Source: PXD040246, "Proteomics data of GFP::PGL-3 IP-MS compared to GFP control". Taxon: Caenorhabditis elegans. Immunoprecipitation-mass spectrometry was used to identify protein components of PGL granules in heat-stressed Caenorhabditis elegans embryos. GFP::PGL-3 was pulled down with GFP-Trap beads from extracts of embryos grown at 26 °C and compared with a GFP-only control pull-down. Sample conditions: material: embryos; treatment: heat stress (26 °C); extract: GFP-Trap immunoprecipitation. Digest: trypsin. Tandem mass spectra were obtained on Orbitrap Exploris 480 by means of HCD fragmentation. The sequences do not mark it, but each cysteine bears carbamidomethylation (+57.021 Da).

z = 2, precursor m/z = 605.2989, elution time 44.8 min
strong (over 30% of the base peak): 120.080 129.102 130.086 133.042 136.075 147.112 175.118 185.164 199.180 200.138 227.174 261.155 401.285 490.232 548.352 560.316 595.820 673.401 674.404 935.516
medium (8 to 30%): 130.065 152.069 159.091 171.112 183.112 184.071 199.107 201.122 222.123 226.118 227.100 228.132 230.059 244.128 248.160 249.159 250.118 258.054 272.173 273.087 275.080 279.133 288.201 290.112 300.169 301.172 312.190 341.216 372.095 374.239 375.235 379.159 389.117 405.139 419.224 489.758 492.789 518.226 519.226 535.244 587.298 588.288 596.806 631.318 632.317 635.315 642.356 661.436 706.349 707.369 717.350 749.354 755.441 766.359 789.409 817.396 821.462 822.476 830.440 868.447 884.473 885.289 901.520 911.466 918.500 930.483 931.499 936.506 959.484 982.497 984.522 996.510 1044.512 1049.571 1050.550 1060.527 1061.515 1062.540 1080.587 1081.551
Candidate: CNNCLFLIR
Reliability: 0.99
Precursor error: +3.1 ppm | Matched intensity: 20% | Bonds covered: 7 of 8 | Organism: Caenorhabditis elegans
Peak annotations: imm(F) = 120.080, a1 = 133.042, y1 = 175.118, b2-NH3 = 258.054, b2 = 275.080, y2 = 288.201, b3-NH3 = 372.095, internal LFL = 374.239, b3 = 389.117, y3 = 401.285, y4 = 548.352, y5 = 661.436, y6 = 821.462, y7 = 935.516